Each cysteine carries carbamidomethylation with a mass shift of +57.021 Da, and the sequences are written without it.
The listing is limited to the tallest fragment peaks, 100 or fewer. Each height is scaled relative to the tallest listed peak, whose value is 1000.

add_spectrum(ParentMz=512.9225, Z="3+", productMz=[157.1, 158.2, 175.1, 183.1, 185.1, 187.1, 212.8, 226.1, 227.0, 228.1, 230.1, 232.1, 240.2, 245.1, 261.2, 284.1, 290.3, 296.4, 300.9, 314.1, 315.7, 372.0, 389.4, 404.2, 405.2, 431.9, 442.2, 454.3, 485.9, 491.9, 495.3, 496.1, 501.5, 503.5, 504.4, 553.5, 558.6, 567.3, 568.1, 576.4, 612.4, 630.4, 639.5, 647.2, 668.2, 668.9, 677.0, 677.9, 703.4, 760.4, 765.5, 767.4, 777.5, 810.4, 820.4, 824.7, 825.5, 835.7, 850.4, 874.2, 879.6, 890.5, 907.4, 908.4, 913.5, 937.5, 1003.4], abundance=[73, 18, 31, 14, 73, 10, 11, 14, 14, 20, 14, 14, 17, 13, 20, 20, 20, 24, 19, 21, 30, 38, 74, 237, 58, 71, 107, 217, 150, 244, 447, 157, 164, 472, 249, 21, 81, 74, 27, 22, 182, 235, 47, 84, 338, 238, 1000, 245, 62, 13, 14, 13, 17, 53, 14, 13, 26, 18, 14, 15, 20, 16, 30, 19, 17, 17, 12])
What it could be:
- AIEKM[Oxidation]NGM[Oxidation]LLNDR - 0.99
Calculated mass: 1535.7436 Da | Error: +1.3 ppm | Share of listed intensity explained: 46% | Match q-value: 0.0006 | Observed mass: 1535.746 Da | Order taken from the database: A1-I2, M5-N6, N11-D12
Matched peaks: y1 175.1; y3 404.2; y5 630.4; y5^2+ 315.7; y6^2+ 389.4; y11^2+ 677.0; b2 185.1; b3 314.1; b4 442.2; b6 703.4; b8 907.4; b8^2+ 454.3; b10^2+ 567.3; b10-H2O^2+ 558.6; y10^2+ or y5-H2O 612.4; y11-H2O^2+ or y11-NH3^2+ 668.2; y3 isotope 405.2; b8 isotope 908.4

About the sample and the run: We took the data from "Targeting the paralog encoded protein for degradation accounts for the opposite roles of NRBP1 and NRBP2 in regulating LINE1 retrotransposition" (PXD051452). The sample was prepared from Homo sapiens. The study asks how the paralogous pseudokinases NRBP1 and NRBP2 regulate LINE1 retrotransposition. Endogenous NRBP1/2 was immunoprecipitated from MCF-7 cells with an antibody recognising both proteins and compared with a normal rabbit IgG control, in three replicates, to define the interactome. Sample conditions: strain: MCF-7; material: cells; extract: immunoprecipitate, in-gel trypsin digest. Protease: trypsin. Expect fragment mass errors of up to 0.5 m/z.